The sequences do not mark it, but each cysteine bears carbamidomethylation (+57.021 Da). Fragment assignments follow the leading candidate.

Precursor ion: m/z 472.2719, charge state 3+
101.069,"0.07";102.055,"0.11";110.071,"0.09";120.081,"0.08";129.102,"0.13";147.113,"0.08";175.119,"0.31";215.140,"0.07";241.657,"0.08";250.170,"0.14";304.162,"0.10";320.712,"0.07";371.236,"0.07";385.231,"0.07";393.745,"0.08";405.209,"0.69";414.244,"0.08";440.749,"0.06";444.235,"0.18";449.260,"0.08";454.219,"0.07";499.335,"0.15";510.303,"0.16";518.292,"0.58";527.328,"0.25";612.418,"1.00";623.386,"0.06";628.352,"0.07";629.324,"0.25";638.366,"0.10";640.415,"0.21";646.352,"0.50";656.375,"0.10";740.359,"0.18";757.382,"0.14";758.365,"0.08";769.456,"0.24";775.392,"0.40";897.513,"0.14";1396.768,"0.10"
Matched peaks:
| m/z | ion |
|---|---|
| 175.119 | y1 |
| 304.162 | y2 |
| 405.209 | y3 |
| 518.292 | y4 |
| 646.352 | y5 |
| 775.392 | y6 |
| 414.244 | b3 |
| 527.328 | b4 |
| 640.415 | b5 |
| 320.712 | b5++ |
| 769.456 | b6 |
| 385.231 | b6++ |
| 897.513 | b7 |
| 449.260 | b7++ |
| 629.324 | y5-NH3 |
| 757.382 | y6-H2O |
| 758.365 | y6-NH3 |
| 510.303 | b4-NH3 |
| 623.386 | b5-NH3 |
| 440.749 | b7-NH3++ |
| 499.335 | a4 |
| 612.418 | a5 |
| 215.140 | int LT |
| 101.069 | imm(Q) |
| 102.055 | imm(E) |
Candidate peptides:
* KREIIEQLTER (secure, 99%)
Theoretical neutral mass: 1413.7940 Da | Backbone bonds with an ion: 8 of 10 | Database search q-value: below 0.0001

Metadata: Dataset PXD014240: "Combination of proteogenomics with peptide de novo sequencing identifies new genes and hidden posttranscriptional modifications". Sample origin: Sordaria macrospora. Experimental condition: strain: R19027 (wild type); genotype: wild type; genome: PRJNA391581; material: mycelium; time: 7 days; medium: BMM liquid medium; method: trypsin digestion, pH 8. Protease used: trypsin.